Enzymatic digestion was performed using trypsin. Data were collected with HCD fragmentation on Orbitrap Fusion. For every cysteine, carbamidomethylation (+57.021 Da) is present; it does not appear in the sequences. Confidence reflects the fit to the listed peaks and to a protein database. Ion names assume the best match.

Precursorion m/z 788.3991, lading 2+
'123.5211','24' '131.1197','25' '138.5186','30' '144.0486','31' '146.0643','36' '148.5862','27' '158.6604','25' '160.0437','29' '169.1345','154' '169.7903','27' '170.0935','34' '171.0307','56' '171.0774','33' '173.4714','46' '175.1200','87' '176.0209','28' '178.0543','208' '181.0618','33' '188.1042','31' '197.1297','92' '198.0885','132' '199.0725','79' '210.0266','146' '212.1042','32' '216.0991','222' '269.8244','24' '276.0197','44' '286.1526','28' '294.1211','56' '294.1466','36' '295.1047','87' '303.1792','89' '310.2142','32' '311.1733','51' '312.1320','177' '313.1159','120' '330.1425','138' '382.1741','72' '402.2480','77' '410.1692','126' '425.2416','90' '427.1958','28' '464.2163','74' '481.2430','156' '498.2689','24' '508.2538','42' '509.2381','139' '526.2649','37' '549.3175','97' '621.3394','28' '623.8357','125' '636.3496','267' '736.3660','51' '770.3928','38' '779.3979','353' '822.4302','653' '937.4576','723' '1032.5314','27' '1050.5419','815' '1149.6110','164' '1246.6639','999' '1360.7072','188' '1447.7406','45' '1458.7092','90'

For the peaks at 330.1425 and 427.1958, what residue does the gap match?
Subtraction gives 97.0533, which matches the residue mass of proline (P) (97.0528).

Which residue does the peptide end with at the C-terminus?
Arginine (R)

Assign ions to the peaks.
int PV-CO at 169.1345; y1 at 175.1200; a2 at 188.1042; int PV at 197.1297; b2-H2O at 198.0885; b2-NH3 at 199.0725; int NP at 212.1042; b2 at 216.0991; y2-NH3 at 286.1526; y2 at 303.1792; int PVL at 310.2142; int NPV at 311.1733; b3-H2O at 312.1320; b3-NH3 at 313.1159; b3 at 330.1425; y3 at 402.2480; b4-NH3 at 410.1692; int PVLD at 425.2416; b4 at 427.1958; a5 at 498.2689; b5-H2O at 508.2538; b5-NH3 at 509.2381; b5 at 526.2649; y4 at 549.3175; b6-H2O at 621.3394; y10++ at 623.8357; y5 at 636.3496; b7-H2O at 736.3660; prec-H2O++ at 779.3979; y6 at 822.4302; y7 at 937.4576; y8-H2O at 1032.5314; y8 at 1050.5419; y9 at 1149.6110; y10 at 1246.6639; y11 at 1360.7072; y12 at 1447.7406

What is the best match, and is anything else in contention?
QSNPVLDWSFVQR
Reliability: very strong

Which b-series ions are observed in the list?
b2, b3, b4 and b5.

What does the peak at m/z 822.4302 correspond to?
The identity of the m/z 822.4302 peak is y6: the last 6 residues (WSFVQR), charge 1+.

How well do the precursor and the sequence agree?
The calculated m/z comes out at 788.3993, for an error of -0.3 ppm.

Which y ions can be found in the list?
y1, y2, y3, y4, y5, y6, y7, y8, y9, y10, y11 and y12.